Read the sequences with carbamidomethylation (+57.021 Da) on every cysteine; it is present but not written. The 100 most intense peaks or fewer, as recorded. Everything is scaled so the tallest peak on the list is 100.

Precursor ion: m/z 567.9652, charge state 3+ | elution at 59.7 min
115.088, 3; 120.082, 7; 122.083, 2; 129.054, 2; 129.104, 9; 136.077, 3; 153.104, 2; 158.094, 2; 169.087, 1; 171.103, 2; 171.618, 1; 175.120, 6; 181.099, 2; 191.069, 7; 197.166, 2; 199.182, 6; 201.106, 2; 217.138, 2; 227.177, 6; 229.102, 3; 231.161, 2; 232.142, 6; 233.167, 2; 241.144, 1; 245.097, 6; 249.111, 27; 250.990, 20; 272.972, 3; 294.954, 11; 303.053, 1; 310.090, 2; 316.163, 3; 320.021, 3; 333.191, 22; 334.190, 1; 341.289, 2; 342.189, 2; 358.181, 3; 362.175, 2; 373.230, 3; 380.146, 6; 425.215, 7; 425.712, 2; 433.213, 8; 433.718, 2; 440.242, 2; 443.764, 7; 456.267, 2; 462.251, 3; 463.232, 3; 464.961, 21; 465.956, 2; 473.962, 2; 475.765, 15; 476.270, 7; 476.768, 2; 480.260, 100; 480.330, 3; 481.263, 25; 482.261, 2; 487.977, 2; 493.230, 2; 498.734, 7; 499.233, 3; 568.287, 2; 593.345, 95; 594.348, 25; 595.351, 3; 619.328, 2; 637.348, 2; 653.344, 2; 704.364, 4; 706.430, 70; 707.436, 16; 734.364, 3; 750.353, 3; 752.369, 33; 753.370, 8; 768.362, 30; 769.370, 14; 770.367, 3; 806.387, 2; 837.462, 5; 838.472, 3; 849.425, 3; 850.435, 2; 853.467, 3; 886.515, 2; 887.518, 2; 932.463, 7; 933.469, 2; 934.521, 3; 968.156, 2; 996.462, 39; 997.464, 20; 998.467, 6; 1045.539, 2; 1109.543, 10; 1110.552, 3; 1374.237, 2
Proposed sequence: KMLTYDPM[+15.9949]LLFTGR, probability 99%
Protein: All-trans-retinol dehydrogenase [NAD(+)] ADH7 (ADH7, P40394); Protein positions: 311-324; Taxon: Homo sapiens
Annotation:
480.260  y4
593.345  y5
706.430  y6
996.462  b8
752.369  b6
594.348  y5 isotope
481.263  y4 isotope
333.191  y3
997.464  b8 isotope
707.436  y6 isotope
475.765  y8++
1109.543  b9
753.370  b6 isotope
498.734  b8++
120.082  Imm-F
425.215  b7++
476.270  y8++ isotope
932.463  b8-CH4SO
443.764  y8-CH4SO++
232.142  y2
998.467  b8 2nd isotope
245.097  internal PM[+15.9949]
227.177  internal LL
175.120  y1
199.182  internal LL-CO
380.146  internal TYD
734.364  b6-H2O
316.163  y3-NH3
1110.552  b9 isotope
463.232  y4-NH3
136.077  Imm-Y
373.230  b3
595.351  y5 2nd isotope
358.181  internal PM[+15.9949]L
849.425  b7
462.251  y4-H2O
853.467  y7
499.233  b8++ isotope
482.261  y4 2nd isotope
933.469  b8-CH4SO isotope
886.515  y8-CH4SO
456.267  b4-H2O
158.094  y1-NH3
887.518  y8-CH4SO isotope
637.348  b5
850.435  b7 isotope
619.328  b5-H2O
493.230  internal LTYD
476.768  y8++ 2nd isotope

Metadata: Sample from Homo sapiens. Fragmented using HCD.